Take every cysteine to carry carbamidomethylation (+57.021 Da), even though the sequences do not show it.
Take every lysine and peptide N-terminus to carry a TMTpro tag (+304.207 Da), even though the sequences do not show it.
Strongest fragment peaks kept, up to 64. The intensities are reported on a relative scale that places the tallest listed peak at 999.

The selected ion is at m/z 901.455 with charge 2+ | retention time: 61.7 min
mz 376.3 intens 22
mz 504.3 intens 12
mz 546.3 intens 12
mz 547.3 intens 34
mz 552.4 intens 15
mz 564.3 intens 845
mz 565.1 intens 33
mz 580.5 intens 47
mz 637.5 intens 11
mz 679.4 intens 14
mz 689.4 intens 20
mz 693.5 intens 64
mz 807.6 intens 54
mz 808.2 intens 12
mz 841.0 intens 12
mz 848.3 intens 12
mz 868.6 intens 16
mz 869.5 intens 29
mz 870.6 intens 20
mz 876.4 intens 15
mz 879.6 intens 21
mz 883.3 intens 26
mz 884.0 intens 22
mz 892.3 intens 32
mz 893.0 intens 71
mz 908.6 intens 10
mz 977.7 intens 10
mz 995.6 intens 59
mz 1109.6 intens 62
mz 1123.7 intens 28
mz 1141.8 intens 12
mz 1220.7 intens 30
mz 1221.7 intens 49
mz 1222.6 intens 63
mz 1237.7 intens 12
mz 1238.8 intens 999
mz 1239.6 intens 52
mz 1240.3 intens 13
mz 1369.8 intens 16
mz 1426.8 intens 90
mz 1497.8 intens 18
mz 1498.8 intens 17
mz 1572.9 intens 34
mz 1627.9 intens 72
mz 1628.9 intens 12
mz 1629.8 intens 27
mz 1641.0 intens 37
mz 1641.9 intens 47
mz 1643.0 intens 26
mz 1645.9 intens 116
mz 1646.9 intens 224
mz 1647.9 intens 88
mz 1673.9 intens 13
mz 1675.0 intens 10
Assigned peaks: b1 at 376.3, y4-NH3 at 547.3, a3 at 552.4, y4 at 564.3, b3 at 580.5, y5 at 679.4, b4 at 693.5, b5 at 807.6, y9 at 1109.6, b8 at 1123.7, b9-H2O at 1220.7, b9-NH3 at 1221.7, y10 at 1222.6, b9 at 1238.8, b9 isotope at 1239.6, y12 at 1426.8, b12 at 1627.9, b12 isotope at 1628.9
Peptide: AGFLNSTQDPYER (very strong, 99%)
Chemical formula: C73[13C]7H121N19[15N]2O26
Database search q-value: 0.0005

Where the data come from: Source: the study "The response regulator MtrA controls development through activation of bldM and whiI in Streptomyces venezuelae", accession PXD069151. Material from Streptomyces venezuelae was analysed. Recorded for this sample: strain: NRRL B-65442; material: mycelium from agar colonies; time: 5 days; mixed channels: wild type and mtrA deletion, each on MYM agar and R2YE agar; genome: NZ_CP018074.1. Digestion enzyme: trypsin. The measurements used Orbitrap Eclipse as the mass spectrometer and CID for fragmentation. Fragments were measured at unit resolution, so match them within 0.5 m/z.